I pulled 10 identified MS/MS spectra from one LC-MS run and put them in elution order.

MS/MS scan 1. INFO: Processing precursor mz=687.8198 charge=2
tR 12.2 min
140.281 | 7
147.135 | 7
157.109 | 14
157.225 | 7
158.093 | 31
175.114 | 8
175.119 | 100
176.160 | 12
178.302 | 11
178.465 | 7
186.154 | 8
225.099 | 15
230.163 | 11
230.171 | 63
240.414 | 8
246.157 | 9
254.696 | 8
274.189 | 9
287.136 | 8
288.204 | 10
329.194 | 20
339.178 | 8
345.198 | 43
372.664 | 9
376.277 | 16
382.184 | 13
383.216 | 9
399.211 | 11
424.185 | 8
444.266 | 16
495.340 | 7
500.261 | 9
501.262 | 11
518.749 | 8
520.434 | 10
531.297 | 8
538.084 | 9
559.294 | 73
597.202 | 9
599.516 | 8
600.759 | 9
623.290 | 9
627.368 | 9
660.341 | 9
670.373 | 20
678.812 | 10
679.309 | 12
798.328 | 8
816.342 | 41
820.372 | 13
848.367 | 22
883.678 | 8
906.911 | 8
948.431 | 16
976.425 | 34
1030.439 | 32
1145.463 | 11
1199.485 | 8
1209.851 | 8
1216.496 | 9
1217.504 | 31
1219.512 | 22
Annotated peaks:
| m/z | ion |
|---|---|
| 175.119 | y1 |
| 399.211 | y3 |
| 816.342 | y6 |
| 1030.439 | y8 |
| 345.198 | b1 |
| 444.266 | b2 |
| 559.294 | b3 |
| 848.367 | b5 |
| 976.425 | b6 |
| 600.759 | b8^2 |
| 157.109 | y1-18 |
| 158.093 | y1-17 |
| 382.184 | y3-17 |
| 798.328 | y6-18 |
| 531.297 | a3 |
| 820.372 | a5 |
| 948.431 | a6 |
| 678.812 | precursor-18^2 |
| 679.309 | precursor-17^2 |
| 225.099 | HS internal |
| 230.171 | tag ion |
Call: (tmt)-DVDEC(cam)QHSR, secure
Mods: a TMT 6/10/11-plex tag on the N-terminus and carbamidomethylation on C5 | Chemical formula: C51[13C]4H88N17[15N]O21S | Organism: Mus musculus

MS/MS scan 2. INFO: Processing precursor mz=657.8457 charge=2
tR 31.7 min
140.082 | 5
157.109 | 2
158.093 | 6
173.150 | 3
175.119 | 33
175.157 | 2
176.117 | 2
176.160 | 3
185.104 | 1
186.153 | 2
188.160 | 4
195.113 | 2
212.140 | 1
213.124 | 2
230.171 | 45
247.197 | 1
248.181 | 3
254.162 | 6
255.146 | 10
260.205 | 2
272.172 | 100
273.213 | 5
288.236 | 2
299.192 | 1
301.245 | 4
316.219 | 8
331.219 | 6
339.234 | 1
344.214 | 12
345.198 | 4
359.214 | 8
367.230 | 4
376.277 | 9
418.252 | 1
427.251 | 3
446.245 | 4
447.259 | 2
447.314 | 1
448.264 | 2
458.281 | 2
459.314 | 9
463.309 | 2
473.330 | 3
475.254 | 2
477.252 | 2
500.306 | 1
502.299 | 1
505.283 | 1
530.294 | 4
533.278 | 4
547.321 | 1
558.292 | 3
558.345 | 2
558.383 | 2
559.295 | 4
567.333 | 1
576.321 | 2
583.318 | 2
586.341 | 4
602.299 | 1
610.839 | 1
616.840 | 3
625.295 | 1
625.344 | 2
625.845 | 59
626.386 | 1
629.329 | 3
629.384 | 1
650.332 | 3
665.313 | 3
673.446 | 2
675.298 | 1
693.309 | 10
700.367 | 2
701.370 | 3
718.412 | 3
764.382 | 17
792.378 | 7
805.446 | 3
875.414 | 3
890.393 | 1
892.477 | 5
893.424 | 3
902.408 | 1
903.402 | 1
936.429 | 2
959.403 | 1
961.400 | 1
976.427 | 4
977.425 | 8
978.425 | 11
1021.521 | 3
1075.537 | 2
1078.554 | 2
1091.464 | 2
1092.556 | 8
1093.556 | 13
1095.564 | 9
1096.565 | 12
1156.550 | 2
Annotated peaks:
| m/z | ion |
|---|---|
| 376.277 | y1 |
| 359.214 | b1 |
| 446.245 | b2 |
| 533.278 | b3 |
| 693.309 | b4 |
| 792.378 | b5 |
| 459.314 | y2-64 |
| 558.383 | y3-64 |
| 718.412 | y4-64 |
| 805.446 | y5-64 |
| 892.477 | y6-64 |
| 675.298 | b4-18 |
| 875.414 | b6-64 |
| 331.219 | a1 |
| 418.252 | a2 |
| 505.283 | a3 |
| 665.313 | a4 |
| 764.382 | a5 |
| 625.845 | precursor-64^2 |
| 230.171 | tag ion |
Call: (tmt)-ESSC(cam)VM(ox)K(tmt), probable
Mods: a TMT 6/10/11-plex tag on the N-terminus, carbamidomethylation on C4, oxidation on M6 and a TMT 6/10/11-plex tag on K7 | Chemical formula: C48[13C]8H97N11[15N]2O18S2 | Organism: Mus musculus

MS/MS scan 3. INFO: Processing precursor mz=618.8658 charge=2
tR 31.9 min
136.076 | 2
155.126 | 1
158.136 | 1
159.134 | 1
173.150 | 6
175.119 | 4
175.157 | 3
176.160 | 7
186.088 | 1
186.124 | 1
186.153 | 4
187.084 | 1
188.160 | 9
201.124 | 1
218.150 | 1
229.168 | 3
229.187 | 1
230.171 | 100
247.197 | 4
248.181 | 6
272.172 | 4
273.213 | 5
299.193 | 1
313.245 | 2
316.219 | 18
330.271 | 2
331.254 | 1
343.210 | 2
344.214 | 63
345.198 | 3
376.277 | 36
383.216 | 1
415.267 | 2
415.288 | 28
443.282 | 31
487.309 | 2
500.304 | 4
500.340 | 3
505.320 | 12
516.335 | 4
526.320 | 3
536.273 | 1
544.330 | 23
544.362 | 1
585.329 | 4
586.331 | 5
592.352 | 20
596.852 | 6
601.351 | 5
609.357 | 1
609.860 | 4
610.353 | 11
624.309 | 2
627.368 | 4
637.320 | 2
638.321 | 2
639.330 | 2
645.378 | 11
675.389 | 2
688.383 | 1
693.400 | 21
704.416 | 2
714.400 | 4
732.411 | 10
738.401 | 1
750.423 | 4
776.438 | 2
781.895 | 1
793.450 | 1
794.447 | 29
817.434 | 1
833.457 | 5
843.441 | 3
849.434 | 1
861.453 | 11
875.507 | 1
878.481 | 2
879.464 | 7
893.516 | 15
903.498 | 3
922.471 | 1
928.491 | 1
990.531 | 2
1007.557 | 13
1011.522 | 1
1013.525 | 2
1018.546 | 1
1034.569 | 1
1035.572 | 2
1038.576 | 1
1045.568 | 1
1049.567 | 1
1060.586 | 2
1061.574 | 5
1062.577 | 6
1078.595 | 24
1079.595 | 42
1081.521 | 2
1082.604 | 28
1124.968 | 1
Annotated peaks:
| m/z | ion |
|---|---|
| 376.277 | y1 |
| 505.320 | y2 |
| 592.352 | y3 |
| 693.400 | y4 |
| 794.447 | y5 |
| 893.516 | y6 |
| 344.214 | b1 |
| 443.282 | b2 |
| 544.330 | b3 |
| 645.378 | b4 |
| 732.411 | b5 |
| 861.453 | b6 |
| 487.309 | y2-18 |
| 675.389 | y4-18 |
| 776.438 | y5-18 |
| 875.507 | y6-18 |
| 526.320 | b3-18 |
| 627.368 | b4-18 |
| 714.400 | b5-18 |
| 843.441 | b6-18 |
| 316.219 | a1 |
| 415.288 | a2 |
| 516.335 | a3 |
| 704.416 | a5 |
| 833.457 | a6 |
| 609.860 | precursor-18^2 |
| 610.353 | precursor-17^2 |
| 201.124 | VT internal |
| 230.171 | tag ion |
Call: (tmt)-NVTTSEK(tmt), secure
Mods: a TMT 6/10/11-plex tag on the N-terminus and a TMT 6/10/11-plex tag on K7 | Chemical formula: C47[13C]8H95N11[15N]2O18 | Organism: Mus musculus

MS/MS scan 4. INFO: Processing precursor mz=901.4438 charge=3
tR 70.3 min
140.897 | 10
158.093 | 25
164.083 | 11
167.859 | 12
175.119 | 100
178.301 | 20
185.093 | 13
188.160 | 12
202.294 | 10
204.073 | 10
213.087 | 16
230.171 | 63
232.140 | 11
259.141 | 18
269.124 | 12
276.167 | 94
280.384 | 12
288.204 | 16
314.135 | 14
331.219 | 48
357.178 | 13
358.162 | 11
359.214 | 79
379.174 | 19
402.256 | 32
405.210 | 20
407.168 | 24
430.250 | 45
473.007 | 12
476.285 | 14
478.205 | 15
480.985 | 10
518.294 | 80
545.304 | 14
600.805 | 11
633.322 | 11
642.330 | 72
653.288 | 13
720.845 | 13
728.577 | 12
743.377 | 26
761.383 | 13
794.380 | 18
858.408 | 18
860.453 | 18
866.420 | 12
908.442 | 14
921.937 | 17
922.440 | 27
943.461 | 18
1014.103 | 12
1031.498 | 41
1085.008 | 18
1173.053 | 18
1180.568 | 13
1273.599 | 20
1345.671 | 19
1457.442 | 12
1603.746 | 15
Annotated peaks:
| m/z | ion |
|---|---|
| 175.119 | y1 |
| 276.167 | y2 |
| 405.210 | y3 |
| 518.294 | y4 |
| 633.322 | y5 |
| 761.383 | y6 |
| 860.453 | y7 |
| 1345.671 | y11 |
| 1603.746 | y13 |
| 359.214 | b1 |
| 430.250 | b2 |
| 642.330 | b4 |
| 743.377 | b5 |
| 943.461 | b7 |
| 921.937 | b14^2 |
| 158.093 | y1-17 |
| 259.141 | y2-17 |
| 720.845 | b11-18^2 |
| 331.219 | a1 |
| 402.256 | a2 |
| 185.093 | PD-28 internal |
| 213.087 | PD internal |
| 314.135 | PDT internal |
| 357.178 | QDL internal |
| 358.162 | DLE internal |
| 230.171 | tag ion |
| 922.440 | b14^2+i |
Call: (tmt)-EAPDTAEREETQQQVQDLETR, secure
Mods: a TMT 6/10/11-plex tag on the N-terminus | Chemical formula: C107[13C]4H181N32[15N]O45 | Organism: Mus musculus

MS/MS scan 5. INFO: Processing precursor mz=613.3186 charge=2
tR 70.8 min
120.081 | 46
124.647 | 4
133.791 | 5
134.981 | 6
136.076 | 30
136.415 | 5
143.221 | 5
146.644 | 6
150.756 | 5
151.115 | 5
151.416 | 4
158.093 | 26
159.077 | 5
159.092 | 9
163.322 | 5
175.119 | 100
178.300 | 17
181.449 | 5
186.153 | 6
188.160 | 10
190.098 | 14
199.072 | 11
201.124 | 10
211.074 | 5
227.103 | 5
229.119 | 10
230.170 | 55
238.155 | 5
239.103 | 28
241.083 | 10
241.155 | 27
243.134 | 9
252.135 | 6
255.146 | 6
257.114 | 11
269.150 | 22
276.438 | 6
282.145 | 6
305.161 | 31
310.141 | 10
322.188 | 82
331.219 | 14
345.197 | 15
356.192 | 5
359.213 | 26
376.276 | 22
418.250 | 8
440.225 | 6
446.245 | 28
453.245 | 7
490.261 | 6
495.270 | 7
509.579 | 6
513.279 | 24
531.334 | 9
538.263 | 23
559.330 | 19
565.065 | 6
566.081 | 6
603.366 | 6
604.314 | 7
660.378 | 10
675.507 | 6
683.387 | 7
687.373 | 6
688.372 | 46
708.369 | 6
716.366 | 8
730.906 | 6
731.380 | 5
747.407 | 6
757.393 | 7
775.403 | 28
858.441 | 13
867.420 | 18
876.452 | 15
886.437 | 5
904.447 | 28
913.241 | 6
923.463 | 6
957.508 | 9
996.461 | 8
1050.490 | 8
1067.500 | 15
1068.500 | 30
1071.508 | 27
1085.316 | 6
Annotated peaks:
| m/z | ion |
|---|---|
| 175.119 | y1 |
| 322.188 | y2 |
| 538.263 | y4 |
| 867.420 | y7 |
| 359.213 | b1 |
| 446.245 | b2 |
| 559.330 | b3 |
| 688.372 | b4 |
| 775.403 | b5 |
| 904.447 | b6 |
| 158.093 | y1-17 |
| 305.161 | y2-17 |
| 757.393 | b5-18 |
| 886.437 | b6-18 |
| 331.219 | a1 |
| 418.250 | a2 |
| 531.334 | a3 |
| 660.378 | a4 |
| 747.407 | a5 |
| 876.452 | a6 |
| 604.314 | precursor-18^2 |
| 201.124 | SL internal |
| 243.134 | LE internal |
| 120.081 | imm(F) |
| 230.170 | tag ion |
Call: (tmt)-ESLESEFR, secure
Mods: a TMT 6/10/11-plex tag on the N-terminus | Chemical formula: C50[13C]4H85N12[15N]O19

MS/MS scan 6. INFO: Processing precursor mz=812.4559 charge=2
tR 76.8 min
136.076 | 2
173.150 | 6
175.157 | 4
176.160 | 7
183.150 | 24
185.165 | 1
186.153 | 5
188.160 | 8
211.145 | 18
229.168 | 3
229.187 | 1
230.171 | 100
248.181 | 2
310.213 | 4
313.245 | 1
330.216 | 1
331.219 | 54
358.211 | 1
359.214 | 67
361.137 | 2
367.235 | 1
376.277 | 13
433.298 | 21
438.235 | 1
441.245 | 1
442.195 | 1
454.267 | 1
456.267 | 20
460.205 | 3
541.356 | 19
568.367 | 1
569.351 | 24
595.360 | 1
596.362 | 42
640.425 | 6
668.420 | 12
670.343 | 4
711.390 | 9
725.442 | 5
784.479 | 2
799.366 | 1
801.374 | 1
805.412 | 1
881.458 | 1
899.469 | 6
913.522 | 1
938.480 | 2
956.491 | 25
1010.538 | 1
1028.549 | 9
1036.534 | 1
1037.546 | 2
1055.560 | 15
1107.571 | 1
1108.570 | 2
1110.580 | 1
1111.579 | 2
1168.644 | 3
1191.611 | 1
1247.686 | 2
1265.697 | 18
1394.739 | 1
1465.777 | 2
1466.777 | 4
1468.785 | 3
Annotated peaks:
| m/z | ion |
|---|---|
| 376.277 | y1 |
| 433.298 | y2 |
| 596.362 | y3 |
| 711.390 | y4 |
| 899.469 | y6 |
| 956.491 | y7 |
| 1055.560 | y8 |
| 1168.644 | y9 |
| 1265.697 | y10 |
| 359.214 | b1 |
| 456.267 | b2 |
| 569.351 | b3 |
| 668.420 | b4 |
| 725.442 | b5 |
| 913.522 | b7 |
| 1028.549 | b8 |
| 1191.611 | b9 |
| 881.458 | y6-18 |
| 938.480 | y7-18 |
| 1037.546 | y8-18 |
| 1247.686 | y10-18 |
| 1010.538 | b8-18 |
| 331.219 | a1 |
| 541.356 | a3 |
| 640.425 | a4 |
| 183.150 | PI-28 internal |
| 211.145 | PI internal |
| 310.213 | PIV internal |
| 361.137 | GSTD internal |
| 367.235 | PIVG internal |
| 454.267 | PIVGS internal |
| 136.076 | imm(Y) |
| 230.171 | tag ion |
Call: (tmt)-EPIVGSTDYGK(tmt), secure
Mods: a TMT 6/10/11-plex tag on the N-terminus and a TMT 6/10/11-plex tag on K11 | Chemical formula: C67[13C]8H120N14[15N]2O23 | Organism: Mus musculus

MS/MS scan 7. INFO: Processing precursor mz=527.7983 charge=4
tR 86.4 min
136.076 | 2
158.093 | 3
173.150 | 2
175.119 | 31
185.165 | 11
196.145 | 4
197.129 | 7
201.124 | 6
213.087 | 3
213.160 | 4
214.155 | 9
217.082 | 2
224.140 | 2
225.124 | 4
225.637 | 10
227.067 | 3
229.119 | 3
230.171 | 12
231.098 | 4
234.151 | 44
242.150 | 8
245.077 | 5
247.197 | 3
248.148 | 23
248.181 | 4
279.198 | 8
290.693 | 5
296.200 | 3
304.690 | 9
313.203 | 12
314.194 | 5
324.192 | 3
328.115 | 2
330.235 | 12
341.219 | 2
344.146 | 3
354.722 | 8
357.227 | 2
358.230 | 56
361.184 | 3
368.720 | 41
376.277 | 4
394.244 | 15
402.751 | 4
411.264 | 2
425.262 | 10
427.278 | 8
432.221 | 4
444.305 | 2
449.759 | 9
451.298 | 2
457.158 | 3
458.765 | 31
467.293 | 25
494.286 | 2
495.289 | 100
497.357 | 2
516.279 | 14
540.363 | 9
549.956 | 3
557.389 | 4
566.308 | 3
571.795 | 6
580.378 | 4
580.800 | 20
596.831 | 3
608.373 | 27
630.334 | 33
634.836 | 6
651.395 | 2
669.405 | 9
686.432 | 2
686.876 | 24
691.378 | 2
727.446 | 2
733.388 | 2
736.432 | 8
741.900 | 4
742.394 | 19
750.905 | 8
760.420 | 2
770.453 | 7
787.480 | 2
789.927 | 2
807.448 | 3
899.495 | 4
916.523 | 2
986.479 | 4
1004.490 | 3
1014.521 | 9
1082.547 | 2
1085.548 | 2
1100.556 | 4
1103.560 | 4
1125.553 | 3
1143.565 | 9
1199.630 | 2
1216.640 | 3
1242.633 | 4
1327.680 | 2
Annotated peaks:
| m/z | ion |
|---|---|
| 175.119 | y1 |
| 444.305 | y3 |
| 557.389 | y4 |
| 279.198 | y4^2 |
| 686.432 | y5 |
| 787.480 | y6 |
| 394.244 | y6^2 |
| 916.523 | y7 |
| 458.765 | y7^2 |
| 516.279 | y8^2 |
| 580.800 | y9^2 |
| 630.334 | y10^2 |
| 686.876 | y11^2 |
| 750.905 | y12^2 |
| 807.448 | y13^2 |
| 358.230 | b1 |
| 495.289 | b2 |
| 248.148 | b2^2 |
| 608.373 | b3 |
| 304.690 | b3^2 |
| 736.432 | b4 |
| 368.720 | b4^2 |
| 425.262 | b5^2 |
| 596.831 | b8^2 |
| 158.093 | y1-17 |
| 314.194 | y2-17 |
| 427.278 | y3-17 |
| 540.363 | y4-17 |
| 669.405 | y5-17 |
| 770.453 | y6-17 |
| 899.495 | y7-17 |
| 449.759 | y7-18^2 |
| 1014.521 | y8-17 |
| 1143.565 | y9-17 |
| 571.795 | y9-18^2 |
| 1242.633 | y10-17 |
| 741.900 | y12-18^2 |
| 742.394 | y12-17^2 |
| 330.235 | a1 |
| 467.293 | a2 |
| 580.378 | a3 |
| 185.165 | LV-28 internal |
| 201.124 | VE-28 internal |
| 213.087 | ET-18 internal |
| 213.160 | LV internal |
| 214.155 | LQ-28 internal |
| 217.082 | ED-28 internal |
| 227.067 | ED-18 internal |
| 229.119 | VE internal |
| 231.098 | ET internal |
| 242.150 | LQ internal |
| 245.077 | ED internal |
| 341.219 | QLV internal |
| 344.146 | VED internal |
| 230.171 | tag ion |
Call: (tmt)-QHLQLVEDETELLRR, secure
Mods: a TMT 6/10/11-plex tag on the N-terminus | Chemical formula: C88[13C]4H155N26[15N]O29 | Organism: Mus musculus

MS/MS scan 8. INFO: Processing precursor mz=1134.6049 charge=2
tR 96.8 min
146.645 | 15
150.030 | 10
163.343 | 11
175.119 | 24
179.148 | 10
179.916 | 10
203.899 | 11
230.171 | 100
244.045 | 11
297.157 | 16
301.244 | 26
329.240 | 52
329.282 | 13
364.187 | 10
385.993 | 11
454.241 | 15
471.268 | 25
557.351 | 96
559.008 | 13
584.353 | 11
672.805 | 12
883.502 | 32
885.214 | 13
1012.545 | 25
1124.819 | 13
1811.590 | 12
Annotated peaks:
| m/z | ion |
|---|---|
| 175.119 | y1 |
| 471.268 | y4 |
| 584.353 | y5 |
| 883.502 | y8 |
| 1012.545 | y9 |
| 329.240 | b1 |
| 557.351 | b3 |
| 454.241 | y4-17 |
| 301.244 | a1 |
| 297.157 | PAQ internal |
| 230.171 | tag ion |
Call: (tmt)-VLDTPLSEGDEPTTLPAQR, probable
Mods: a TMT 6/10/11-plex tag on the N-terminus | Chemical formula: C95[13C]4H163N24[15N]O35 | Organism: Mus musculus

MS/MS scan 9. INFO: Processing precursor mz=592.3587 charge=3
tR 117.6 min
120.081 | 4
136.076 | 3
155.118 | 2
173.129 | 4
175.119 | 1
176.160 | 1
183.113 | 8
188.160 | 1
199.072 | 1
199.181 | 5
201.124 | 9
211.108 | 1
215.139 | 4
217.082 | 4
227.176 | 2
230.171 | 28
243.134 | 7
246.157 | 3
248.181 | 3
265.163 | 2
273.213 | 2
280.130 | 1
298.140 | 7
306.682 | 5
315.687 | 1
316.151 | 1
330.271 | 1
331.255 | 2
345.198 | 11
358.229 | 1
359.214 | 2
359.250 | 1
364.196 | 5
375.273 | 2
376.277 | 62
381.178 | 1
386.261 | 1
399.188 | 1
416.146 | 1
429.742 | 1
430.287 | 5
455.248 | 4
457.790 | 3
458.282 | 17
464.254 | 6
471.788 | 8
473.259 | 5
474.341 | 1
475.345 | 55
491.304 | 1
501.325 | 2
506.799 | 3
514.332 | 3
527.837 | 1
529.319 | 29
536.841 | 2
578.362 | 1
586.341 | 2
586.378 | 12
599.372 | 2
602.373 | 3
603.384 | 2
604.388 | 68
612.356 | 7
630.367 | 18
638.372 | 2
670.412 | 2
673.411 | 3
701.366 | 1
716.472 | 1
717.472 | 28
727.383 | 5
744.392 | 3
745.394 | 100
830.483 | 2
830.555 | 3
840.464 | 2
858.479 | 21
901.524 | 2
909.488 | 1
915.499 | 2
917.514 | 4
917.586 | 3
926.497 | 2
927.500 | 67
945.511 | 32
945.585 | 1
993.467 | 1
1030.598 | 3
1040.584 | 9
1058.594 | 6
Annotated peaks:
| m/z | ion |
|---|---|
| 376.277 | y1 |
| 475.345 | y2 |
| 604.388 | y3 |
| 717.472 | y4 |
| 830.555 | y5 |
| 917.586 | y6 |
| 345.198 | b1 |
| 458.282 | b2 |
| 529.319 | b3 |
| 630.367 | b4 |
| 745.394 | b5 |
| 858.479 | b6 |
| 945.511 | b7 |
| 1058.594 | b8 |
| 359.250 | y1-17 |
| 586.378 | y3-18 |
| 612.356 | b4-18 |
| 727.383 | b5-18 |
| 840.464 | b6-18 |
| 927.500 | b7-18 |
| 1040.584 | b8-18 |
| 430.287 | a2 |
| 501.325 | a3 |
| 602.373 | a4 |
| 830.483 | a6 |
| 917.514 | a7 |
| 1030.598 | a8 |
| 173.129 | LS-28 internal |
| 183.113 | LS-18 internal |
| 199.072 | TD-18 internal |
| 199.181 | LI-28 internal |
| 201.124 | LS internal |
| 215.139 | IE-28 internal |
| 217.082 | TD internal |
| 227.176 | LI internal |
| 243.134 | IE internal |
| 298.140 | DLS-18 internal |
| 316.151 | DLS internal |
| 230.171 | tag ion |
Call: (tmt)-DLATDLSLIEVK(tmt), secure
Mods: a TMT 6/10/11-plex tag on the N-terminus and a TMT 6/10/11-plex tag on K12 | Chemical formula: C74[13C]8H141N15[15N]2O25 | Organism: Mus musculus

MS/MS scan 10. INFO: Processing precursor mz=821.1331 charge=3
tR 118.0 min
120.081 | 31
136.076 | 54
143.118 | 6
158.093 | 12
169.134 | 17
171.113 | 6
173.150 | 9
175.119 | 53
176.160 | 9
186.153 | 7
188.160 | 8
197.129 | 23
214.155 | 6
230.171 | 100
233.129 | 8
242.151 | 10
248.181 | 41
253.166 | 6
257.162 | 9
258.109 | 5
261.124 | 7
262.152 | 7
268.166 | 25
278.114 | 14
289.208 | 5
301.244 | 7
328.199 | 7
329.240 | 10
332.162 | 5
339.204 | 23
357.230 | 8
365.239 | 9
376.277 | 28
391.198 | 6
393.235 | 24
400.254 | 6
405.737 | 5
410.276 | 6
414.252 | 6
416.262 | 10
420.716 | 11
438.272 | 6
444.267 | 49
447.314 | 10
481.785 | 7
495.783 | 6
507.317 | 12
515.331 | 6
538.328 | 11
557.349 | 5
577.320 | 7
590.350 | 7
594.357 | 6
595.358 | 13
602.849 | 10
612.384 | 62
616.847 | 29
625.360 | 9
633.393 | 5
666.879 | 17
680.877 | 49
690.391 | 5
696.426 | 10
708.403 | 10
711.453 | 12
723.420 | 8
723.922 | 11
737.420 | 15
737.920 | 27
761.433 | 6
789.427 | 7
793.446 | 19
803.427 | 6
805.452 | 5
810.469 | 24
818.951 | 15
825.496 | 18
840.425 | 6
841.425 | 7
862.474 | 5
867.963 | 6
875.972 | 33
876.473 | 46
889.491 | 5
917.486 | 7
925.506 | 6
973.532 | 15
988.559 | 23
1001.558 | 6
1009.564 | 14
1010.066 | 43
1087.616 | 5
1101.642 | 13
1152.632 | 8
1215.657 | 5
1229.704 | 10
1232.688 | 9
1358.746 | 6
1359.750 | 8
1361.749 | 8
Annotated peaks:
| m/z | ion |
|---|---|
| 175.119 | y1 |
| 416.262 | y4 |
| 515.331 | y5 |
| 612.384 | y6 |
| 711.453 | y7 |
| 825.496 | y8 |
| 988.559 | y9 |
| 1101.642 | y10 |
| 1229.704 | y11 |
| 1358.746 | y12 |
| 1009.564 | y17^2 |
| 329.240 | b1 |
| 444.267 | b2 |
| 557.349 | b3 |
| 357.230 | b4^2 |
| 414.252 | b5^2 |
| 495.783 | b6^2 |
| 1232.688 | b8 |
| 616.847 | b8^2 |
| 680.877 | b9^2 |
| 737.420 | b10^2 |
| 818.951 | b11^2 |
| 875.972 | b12^2 |
| 925.506 | b13^2 |
| 158.093 | y1-17 |
| 257.162 | y2-17 |
| 328.199 | y3-17 |
| 595.358 | y6-17 |
| 696.426 | b4-17 |
| 810.469 | b5-17 |
| 405.737 | b5-17^2 |
| 973.532 | b6-17 |
| 1215.657 | b8-17 |
| 301.244 | a1 |
| 143.118 | VA-28 internal |
| 169.134 | VP-28 internal |
| 171.113 | VA internal |
| 197.129 | VP internal |
| 214.155 | QI-28 internal |
| 242.151 | QI internal |
| 258.109 | EQ internal |
| 268.166 | PVA internal |
| 278.114 | NY internal |
| 339.204 | PVAA internal |
| 391.198 | NYL internal |
| 438.272 | PVAAV internal |
| 136.076 | imm(Y) |
| 230.171 | tag ion |
| 876.473 | b12^2+i |
| 1359.750 | y12+i |
Call: (tmt)-VDLRNYLEQIYNVPVAAVR, secure
Mods: a TMT 6/10/11-plex tag on the N-terminus | Chemical formula: C109[13C]4H182N29[15N]O31 | Organism: Mus musculus

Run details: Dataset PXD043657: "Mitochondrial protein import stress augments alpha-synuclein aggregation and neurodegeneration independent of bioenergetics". The sample under study is from Mus musculus. The sample: material: spinal cord, Triton X-100 insoluble fraction; extract: 0.5% Triton X-100 insoluble fraction. Proteins were proteolysed with trypsin. Run on Orbitrap Fusion Lumos.